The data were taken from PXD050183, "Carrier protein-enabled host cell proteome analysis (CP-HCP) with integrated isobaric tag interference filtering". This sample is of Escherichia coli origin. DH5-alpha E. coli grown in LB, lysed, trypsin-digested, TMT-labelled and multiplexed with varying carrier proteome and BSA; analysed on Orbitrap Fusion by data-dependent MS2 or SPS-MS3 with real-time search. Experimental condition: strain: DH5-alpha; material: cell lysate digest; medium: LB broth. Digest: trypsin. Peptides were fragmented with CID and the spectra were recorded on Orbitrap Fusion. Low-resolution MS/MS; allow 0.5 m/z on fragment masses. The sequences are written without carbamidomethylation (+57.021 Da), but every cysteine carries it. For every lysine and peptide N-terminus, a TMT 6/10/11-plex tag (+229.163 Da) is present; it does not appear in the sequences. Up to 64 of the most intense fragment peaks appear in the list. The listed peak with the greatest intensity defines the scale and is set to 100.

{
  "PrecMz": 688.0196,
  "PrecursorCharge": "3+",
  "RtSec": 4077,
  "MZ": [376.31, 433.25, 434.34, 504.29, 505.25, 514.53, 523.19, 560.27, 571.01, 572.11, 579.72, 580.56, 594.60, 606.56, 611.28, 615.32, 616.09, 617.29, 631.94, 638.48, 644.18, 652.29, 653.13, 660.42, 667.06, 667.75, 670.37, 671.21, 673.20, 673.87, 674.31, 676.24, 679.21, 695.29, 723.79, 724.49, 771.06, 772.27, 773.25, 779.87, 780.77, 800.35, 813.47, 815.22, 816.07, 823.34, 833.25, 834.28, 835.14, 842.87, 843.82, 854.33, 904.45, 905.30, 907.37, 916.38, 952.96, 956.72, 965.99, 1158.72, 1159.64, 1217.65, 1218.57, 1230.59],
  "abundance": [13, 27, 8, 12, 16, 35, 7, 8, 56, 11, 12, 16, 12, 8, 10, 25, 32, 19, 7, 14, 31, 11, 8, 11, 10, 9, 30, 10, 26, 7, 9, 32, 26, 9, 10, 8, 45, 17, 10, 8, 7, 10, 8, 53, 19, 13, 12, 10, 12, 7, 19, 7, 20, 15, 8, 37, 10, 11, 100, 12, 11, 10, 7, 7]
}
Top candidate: SENGLLTTIACGPTGEVN [fairly high, 90%]
Molecular formula: C83[13C]4H145N22[15N]O32S; Calculated monoisotopic mass: 2061.0251 Da; Error: +5.7 ppm; Intensity explained: 36%; Bond coverage: 8 of 17; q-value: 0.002; Organism: Escherichia coli; Termini: one end was not made by the enzyme; Order taken from the database: S1-N3, G4-I9, P13-T14, G15-E16
Marked peaks: b3 at 560.27, b9-H2O++ at 571.01, b9++ at 579.72, b10-H2O++ at 606.56, b10++ at 615.32, y6 at 616.09, y7 at 673.20, b11++ at 695.29, b12++ at 723.79, b14++ at 823.34, y8 at 833.25, y9 at 904.45, b16++ at 916.38, b17-H2O++ at 956.72, b17++ at 965.99, b9 at 1158.72